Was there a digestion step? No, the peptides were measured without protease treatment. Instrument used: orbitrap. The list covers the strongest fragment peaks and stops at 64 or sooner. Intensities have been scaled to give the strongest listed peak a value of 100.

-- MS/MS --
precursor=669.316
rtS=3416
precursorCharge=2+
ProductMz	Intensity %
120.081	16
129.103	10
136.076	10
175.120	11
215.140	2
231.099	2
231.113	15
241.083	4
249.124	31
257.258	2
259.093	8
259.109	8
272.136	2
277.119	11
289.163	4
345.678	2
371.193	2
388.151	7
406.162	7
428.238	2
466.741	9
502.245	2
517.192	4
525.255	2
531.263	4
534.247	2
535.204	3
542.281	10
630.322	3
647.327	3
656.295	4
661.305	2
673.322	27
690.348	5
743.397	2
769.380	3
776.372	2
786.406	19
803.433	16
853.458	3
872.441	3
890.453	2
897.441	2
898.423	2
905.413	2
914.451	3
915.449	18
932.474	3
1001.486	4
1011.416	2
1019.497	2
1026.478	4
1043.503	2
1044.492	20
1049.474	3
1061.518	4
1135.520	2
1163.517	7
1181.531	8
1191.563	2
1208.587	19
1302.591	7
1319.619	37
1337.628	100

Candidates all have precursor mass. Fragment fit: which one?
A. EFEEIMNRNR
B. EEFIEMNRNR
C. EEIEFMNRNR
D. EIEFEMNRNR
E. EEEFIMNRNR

Choice A (EFEEIMNRNR).

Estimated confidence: 99%
Assignments: 120.081 = imm F, 175.120 = y1, 231.099 = internal EE-CO, 241.083 = internal EE-H2O, 249.124 = a2, 259.093 = internal EE, 259.109 = b2-H2O, 272.136 = y2-NH3, 277.119 = b2, 289.163 = y2, 345.678 = y5++, 388.151 = b3-H2O, 406.162 = b3, 428.238 = y3-NH3, 466.741 = y7++, 517.192 = b4-H2O, 531.263 = y8++, 535.204 = b4, 542.281 = y4-NH3, 673.322 = y5-NH3, 690.348 = y5, 786.406 = y6-NH3, 803.433 = y6, 915.449 = y7-NH3, 932.474 = y7, 1043.503 = y8-H2O, 1044.492 = y8-NH3, 1049.474 = b8, 1061.518 = y8, 1135.520 = a9, 1163.517 = b9, 1191.563 = y9-NH3, 1208.587 = y9, 1337.628 = precursor